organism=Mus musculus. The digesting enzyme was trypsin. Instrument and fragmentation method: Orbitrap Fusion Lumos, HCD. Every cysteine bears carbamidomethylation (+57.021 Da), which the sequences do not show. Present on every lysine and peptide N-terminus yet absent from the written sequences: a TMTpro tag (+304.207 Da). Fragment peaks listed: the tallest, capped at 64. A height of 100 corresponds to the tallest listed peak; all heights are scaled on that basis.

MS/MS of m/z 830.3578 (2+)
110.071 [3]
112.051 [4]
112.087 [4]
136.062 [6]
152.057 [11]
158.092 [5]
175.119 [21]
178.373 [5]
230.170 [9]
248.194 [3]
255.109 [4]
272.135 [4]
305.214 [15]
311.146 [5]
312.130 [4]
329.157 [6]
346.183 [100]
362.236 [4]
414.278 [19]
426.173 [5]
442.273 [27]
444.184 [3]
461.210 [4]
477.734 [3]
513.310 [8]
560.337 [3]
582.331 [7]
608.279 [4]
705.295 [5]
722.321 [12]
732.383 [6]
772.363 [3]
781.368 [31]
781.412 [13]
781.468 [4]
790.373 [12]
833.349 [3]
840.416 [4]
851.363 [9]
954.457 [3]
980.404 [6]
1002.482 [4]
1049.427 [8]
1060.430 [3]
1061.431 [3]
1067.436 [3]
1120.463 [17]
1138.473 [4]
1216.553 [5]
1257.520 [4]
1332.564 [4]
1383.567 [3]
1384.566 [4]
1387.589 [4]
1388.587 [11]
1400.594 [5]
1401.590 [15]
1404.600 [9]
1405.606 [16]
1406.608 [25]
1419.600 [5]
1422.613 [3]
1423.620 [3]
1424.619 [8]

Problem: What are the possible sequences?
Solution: HAS[Phospho]EENFDGNR
Reliability: almost certain, 99%
Close rivals: none

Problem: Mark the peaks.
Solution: 110.07 [imm. H] | 112.09 [imm. R-17] | 158.09 [y1-17] | 175.12 [y1] | 272.14 [y2-17] | 305.21 [intact tag] | 329.16 [y3-17] | 346.18 [y3] | 414.28 [a1] | 442.27 [b1] | 444.18 [y4-17] | 461.21 [y4] | 477.73 [b6-98^2] | 513.31 [b2] | 582.33 [b3-98] | 608.28 [y5] | 705.30 [y6-17] | 722.32 [y6] | 781.37 [precursor-98^2] | 833.35 [y7-18] | 840.42 [b5-98] | 851.36 [y7] | 954.46 [b6-98] | 980.40 [y8] | 1049.43 [y9-98] | 1120.46 [y10-98] | 1216.55 [b8-98]

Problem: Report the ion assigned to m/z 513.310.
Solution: Peak at m/z 513.310, assigned b2: the first 2 residues (HA), charge 1+.